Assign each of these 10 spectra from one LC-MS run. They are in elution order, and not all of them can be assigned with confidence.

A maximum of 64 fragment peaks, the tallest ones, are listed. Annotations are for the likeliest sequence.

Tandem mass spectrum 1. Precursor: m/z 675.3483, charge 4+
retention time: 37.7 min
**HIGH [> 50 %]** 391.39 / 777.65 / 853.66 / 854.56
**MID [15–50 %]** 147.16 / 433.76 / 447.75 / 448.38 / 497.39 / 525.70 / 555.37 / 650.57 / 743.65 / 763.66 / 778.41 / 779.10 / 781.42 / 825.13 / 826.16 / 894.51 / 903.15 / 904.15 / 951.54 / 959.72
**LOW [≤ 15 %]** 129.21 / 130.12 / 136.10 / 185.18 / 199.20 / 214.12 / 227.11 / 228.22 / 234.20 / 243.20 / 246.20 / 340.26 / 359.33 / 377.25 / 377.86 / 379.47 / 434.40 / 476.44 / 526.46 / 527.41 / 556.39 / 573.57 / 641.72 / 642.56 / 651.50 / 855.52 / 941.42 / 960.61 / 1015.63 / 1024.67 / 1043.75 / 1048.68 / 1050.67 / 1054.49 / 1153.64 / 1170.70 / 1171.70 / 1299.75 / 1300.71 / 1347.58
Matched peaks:
y1	147.16
y2	246.20
y3	359.33
y10 2+	573.57
y12	1299.75
y12 2+	650.57
y14 2+	743.65
y15 2+	825.13
y16 2+	853.66
y17 2+	903.15
y18 2+	959.72
b4	555.37
b6	781.42
b6 2+	391.39
b7	894.51
b7 2+	447.75
b8 2+	497.39
b9	1050.67
b9 2+	525.70
b14 2+	777.65
b17 2+	941.42
b21 2+	1170.70
y1-H2O	129.21
y1-NH3	130.12
a2	234.20
immonium Y	136.10
b4 isotope	556.39
Candidates, best first:
1. NFRHPEIVGYSVPGRN[Deamidated]GQSQDLVK - 0.80
2. NFRHPEIVGYSVPGRNGQSQ[Deamidated]DLVK - 0.05
These differ only in where the modification sits.

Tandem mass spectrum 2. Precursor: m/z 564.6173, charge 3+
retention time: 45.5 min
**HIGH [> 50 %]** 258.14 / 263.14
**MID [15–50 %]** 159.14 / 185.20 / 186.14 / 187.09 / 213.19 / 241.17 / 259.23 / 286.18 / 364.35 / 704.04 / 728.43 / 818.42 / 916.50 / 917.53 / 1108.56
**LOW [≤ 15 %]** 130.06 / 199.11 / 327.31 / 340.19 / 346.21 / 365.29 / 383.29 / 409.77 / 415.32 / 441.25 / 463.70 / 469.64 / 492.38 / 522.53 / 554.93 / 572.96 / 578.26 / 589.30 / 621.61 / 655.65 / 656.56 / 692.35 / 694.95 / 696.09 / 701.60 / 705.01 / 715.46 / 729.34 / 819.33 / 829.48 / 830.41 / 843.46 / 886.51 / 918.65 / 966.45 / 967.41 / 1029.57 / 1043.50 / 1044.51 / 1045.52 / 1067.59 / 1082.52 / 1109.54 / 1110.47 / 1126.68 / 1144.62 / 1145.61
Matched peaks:
y2	263.14
y3	364.35
y4	492.38
y5	589.30
y6	692.35
y7	829.48
y7 2+	415.32
y8	966.45
y9	1067.59
y12 2+	704.04
y12 3+	469.64
b2	286.18
b3	383.29
b12 2+	715.46
y3-H2O	346.21
y12-H2O 2+	694.95
a2	258.14
immonium W	159.14
y8 isotope	967.41
Candidates, best first:
1. WVPEITHHCPKTPF - 0.90

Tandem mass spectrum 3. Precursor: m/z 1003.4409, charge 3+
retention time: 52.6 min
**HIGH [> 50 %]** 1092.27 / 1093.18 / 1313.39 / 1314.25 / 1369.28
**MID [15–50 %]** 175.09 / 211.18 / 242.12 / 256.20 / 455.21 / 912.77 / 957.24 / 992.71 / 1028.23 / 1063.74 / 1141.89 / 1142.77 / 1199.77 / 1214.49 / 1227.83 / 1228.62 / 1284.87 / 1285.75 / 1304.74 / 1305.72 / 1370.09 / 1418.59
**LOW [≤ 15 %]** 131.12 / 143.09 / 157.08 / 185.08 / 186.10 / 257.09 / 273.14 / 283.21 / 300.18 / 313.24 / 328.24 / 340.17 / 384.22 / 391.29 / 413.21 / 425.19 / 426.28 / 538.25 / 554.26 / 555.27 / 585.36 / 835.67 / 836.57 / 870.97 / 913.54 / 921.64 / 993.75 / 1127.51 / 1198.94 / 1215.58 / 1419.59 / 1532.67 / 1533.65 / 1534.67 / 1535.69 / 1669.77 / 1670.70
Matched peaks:
y1	175.09
y3	391.29
y10	1127.51
y11	1214.49
y13	1418.59
y14	1532.67
y15	1669.77
y15 2+	835.67
y16 2+	870.97
y17 2+	921.64
y18 2+	957.24
y19 2+	992.71
y21 2+	1063.74
y22 2+	1092.27
y23 2+	1141.89
y24 2+	1198.94
y25 2+	1227.83
y26 2+	1284.87
y27 2+	1313.39
b2	143.09
b3	256.20
b4	384.22
y1-H2O	157.08
b6-NH3	538.25
a5	413.21
y11 isotope	1215.58
y13 isotope	1419.59
y14 isotope	1533.65
y15 isotope	1670.70
Candidates, best first:
1. AAIQGNGDVGAAAATAHNGFSCSNCS[-18.0106]M[+15.9949]LSER - 0.15
2. AAIQGNGDVGAAAATAHNGFSCS[-18.0106]NCSM[+15.9949]LSER - 0.15
These differ only in where the modification sits.

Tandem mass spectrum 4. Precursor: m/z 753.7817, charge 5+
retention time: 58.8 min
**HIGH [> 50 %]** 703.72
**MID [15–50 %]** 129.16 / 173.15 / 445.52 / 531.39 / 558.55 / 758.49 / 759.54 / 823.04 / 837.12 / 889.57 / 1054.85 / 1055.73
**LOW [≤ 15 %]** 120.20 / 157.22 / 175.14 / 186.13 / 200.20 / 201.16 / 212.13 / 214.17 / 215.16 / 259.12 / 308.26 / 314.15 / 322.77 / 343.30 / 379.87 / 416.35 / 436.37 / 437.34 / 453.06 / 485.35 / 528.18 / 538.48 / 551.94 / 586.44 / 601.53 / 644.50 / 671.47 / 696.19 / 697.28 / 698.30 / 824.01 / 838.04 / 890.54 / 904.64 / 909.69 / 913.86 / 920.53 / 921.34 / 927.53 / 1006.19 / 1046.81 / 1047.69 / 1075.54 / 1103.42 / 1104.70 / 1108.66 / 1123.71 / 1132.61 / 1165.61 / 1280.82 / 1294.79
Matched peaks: no ion series assigned
Candidates, best first: no reliable match

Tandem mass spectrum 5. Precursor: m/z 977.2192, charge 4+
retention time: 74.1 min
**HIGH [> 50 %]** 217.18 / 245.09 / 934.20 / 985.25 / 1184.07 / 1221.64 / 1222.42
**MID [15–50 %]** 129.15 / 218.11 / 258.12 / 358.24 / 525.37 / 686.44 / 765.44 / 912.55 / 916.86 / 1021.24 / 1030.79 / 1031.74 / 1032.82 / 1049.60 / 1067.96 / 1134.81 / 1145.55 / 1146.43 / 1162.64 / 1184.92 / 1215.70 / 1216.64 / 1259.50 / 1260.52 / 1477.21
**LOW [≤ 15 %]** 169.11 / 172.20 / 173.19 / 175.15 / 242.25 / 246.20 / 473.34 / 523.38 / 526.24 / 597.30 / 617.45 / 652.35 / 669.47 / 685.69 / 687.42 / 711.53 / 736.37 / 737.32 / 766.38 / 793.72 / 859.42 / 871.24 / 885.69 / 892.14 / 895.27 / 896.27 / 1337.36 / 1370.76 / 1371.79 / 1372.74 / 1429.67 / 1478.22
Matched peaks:
y1	175.15
y5	523.38
y6	652.35
y7	765.44
y8	912.55
y9	1049.60
y10	1162.64
y12	1370.76
y17 2+	885.69
y18 2+	934.20
y23 2+	1184.07
y30 3+	1067.96
b25 2+	1337.36
b25 3+	892.14
b27 2+	1429.67
y11-H2O	1215.70
y9 2+ or b9-H2O 2+	525.37
y7 isotope	766.38
y12 isotope	1371.79
Candidates, best first:
1. M[+15.9949]LLDSEQHPCQLKD[-18.0106]NVCSPGGATIHALHFLESGGFR - 0.15
2. M[+15.9949]LLDSEQHPCQLKDNVCS[-18.0106]PGGATIHALHFLESGGFR - 0.10
These differ only in where the modification sits.

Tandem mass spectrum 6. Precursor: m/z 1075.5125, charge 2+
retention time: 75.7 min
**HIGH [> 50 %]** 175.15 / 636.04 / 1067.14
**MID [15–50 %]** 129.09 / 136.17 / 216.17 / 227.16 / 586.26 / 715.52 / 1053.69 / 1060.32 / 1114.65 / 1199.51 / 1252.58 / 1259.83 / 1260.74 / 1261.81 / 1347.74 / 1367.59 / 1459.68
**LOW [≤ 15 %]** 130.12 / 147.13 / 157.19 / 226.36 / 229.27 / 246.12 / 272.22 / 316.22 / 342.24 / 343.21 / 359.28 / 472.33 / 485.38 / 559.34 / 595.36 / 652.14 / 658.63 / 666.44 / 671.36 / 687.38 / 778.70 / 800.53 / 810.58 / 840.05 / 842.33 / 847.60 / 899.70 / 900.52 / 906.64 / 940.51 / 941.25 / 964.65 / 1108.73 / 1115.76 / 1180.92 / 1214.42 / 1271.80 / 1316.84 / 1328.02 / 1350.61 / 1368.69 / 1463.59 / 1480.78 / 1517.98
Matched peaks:
y1	175.15
y2	246.12
y3	359.28
y4	472.33
y5	559.34
y6	687.38
y7	800.53
y8	899.70
y10	1114.65
y11 2+	636.04
b6	652.14
b12	1350.61
b13	1463.59
b15 2+	840.05
y1-H2O	157.19
y3-NH3	342.24
y13-H2O	1480.78
y10 isotope	1115.76
Candidates, best first:
1. SNCM[+15.9949]D[-18.0106]CLDRTNVIQSLLAR - 0.25
2. S[-18.0106]NCM[+15.9949]DCLDRTNVIQSLLAR - 0.10
3. SNCM[+15.9949]DCLD[-18.0106]RTNVIQSLLAR - 0.05
These differ only in where the modification sits.

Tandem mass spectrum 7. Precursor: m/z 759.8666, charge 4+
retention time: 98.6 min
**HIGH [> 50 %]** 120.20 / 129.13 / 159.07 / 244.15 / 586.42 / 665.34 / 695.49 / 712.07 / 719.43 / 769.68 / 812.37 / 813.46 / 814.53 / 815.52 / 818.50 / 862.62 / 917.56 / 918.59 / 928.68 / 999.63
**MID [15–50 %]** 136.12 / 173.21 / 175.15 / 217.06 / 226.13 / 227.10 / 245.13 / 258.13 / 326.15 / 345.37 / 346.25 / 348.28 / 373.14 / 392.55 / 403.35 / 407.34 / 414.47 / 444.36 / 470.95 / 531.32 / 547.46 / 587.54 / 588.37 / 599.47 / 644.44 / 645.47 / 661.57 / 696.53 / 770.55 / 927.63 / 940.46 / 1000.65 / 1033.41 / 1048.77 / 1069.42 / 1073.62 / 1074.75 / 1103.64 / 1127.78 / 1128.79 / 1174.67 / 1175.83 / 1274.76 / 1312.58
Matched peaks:
y4	547.46
y6	719.43
y7	818.50
y8	917.56
y10	1073.62
y11	1174.67
y12 2+	661.57
y13 2+	712.07
y14 2+	769.68
y15 2+	862.62
y18 2+	1048.77
b3	326.15
b6	665.34
b7	812.37
b8	940.46
b8 2+	470.95
b9	1069.42
b11	1312.58
y1-H2O	129.13
y19-H2O 2+	1103.64
immonium F	120.20
immonium W	159.07
y8 isotope	918.59
y10 isotope	1074.75
y11 isotope	1175.83
Candidates, best first:
1. GMHPELFQENEWDTFTGVVVGDMLRK via the M+1 peak - 0.99

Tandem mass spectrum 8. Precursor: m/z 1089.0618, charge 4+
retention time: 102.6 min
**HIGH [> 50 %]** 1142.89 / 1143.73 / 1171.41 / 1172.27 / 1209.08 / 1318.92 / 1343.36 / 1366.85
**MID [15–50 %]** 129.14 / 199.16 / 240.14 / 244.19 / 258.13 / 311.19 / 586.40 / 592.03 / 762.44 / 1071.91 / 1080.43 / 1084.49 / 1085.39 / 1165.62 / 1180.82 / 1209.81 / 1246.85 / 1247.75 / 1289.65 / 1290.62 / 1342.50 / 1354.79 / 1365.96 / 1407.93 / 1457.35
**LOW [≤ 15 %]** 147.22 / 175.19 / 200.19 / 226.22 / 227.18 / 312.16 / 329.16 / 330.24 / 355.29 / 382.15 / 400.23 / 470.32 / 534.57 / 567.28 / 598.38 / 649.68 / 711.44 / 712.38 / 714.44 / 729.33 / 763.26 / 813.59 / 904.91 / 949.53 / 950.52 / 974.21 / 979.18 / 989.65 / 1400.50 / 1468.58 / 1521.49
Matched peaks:
y1	175.19
y9 2+	534.57
y10 2+	592.03
y11 2+	649.68
y20 2+	1142.89
y26 3+	979.18
y28 3+	1071.91
y31 3+	1171.41
y32 3+	1209.08
y34 3+	1289.65
b2	258.13
b3	329.16
b4	400.23
b7	729.33
y10-NH3	1165.62
b2-H2O	240.14
b3-H2O	311.19
b4-H2O	382.15
b5-NH3	470.32
b6-H2O	598.38
b7-H2O	711.44
b13-H2O	1400.50
y20 3+ or y13 2+	762.44
y16 2+ or b25-H2O 3+	904.91
y24 2+ or y36 3+	1342.50
b25 2+ or y37 3+	1365.96
precursor-H2O 4+	1084.49
Candidates, best first:
1. EQAASELIGQLYDHITEAVPQLHGEVLLDDRTHLTIGNR via the M+1 peak - 0.75

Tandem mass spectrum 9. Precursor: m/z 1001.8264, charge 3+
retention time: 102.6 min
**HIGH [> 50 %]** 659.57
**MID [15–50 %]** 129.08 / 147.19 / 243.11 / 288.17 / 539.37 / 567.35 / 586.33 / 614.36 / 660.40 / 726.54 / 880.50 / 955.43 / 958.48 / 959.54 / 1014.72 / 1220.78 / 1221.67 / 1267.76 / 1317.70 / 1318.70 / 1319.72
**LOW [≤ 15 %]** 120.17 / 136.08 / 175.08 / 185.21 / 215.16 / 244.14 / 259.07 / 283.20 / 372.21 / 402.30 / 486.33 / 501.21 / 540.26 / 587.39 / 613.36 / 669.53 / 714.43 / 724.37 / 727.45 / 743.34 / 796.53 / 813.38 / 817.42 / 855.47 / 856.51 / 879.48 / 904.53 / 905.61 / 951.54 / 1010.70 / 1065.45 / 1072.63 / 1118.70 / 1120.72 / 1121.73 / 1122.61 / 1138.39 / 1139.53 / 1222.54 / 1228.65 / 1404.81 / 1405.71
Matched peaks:
y1	147.19
y7	879.48
y8	1010.70
y10	1220.78
y11	1317.70
y11 2+	659.57
y12	1404.81
b2	243.11
b5	614.36
b7	855.47
b12 2+	743.34
y1-H2O	129.08
b8-H2O	951.54
a2	215.16
a5	586.33
immonium Y	136.08
y10 isotope	1221.67
y11 isotope	1318.70
Candidates, best first:
1. IEIEELQNEEEELSPPLMEYNINVK via the M+1 peak - 0.90

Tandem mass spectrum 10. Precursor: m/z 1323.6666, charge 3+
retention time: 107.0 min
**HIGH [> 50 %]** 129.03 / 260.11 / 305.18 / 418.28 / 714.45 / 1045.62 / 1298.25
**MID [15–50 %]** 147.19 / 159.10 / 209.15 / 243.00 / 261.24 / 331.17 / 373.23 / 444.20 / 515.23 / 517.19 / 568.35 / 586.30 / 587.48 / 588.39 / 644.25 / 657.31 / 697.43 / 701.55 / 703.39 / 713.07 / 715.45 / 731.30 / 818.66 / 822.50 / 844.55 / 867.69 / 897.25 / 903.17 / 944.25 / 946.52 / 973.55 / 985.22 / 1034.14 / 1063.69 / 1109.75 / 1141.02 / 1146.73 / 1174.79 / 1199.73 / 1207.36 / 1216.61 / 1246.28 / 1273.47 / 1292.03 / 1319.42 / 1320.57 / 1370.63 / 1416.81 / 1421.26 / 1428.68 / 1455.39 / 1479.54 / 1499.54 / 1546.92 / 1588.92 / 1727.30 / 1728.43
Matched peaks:
y1	147.19
y3	305.18
y4	418.28
y6	588.39
y7	701.55
y10	1045.62
y16 2+	897.25
y21 2+	1141.02
y31 2+	1727.30
b2	260.11
b3	373.23
b4	444.20
b5	515.23
b6	644.25
b7	731.30
b8	844.55
y1-H2O	129.03
b2-NH3	243.00
a7	703.39
immonium W	159.10
Candidates, best first:
1. MQLAAESLQEADKWSTLSADIEETFKTQDIAVISAK via the M+1 peak - 0.85

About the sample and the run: Taxonomy: Homo sapiens. GFP-Trap pull-down from transfected HEK cell lysates, on-bead trypsin/LysC digestion, C18 StageTip desalting; nanoLC C18 50 cm, 100 min gradient, Orbitrap Fusion with HCD and ion-trap MS/MS; Sequest HT/Proteome Discoverer search results (.msf). Conditions of this sample: strain: HEK; material: cell lysate; extract: GFP-Trap immunoprecipitation, on-bead trypsin/LysC digest; time: 2 days after transfection. The digestion used trypsin. Acquisition details: instrument Orbitrap Fusion, fragmentation HCD. Expect fragment mass errors of up to 0.5 m/z.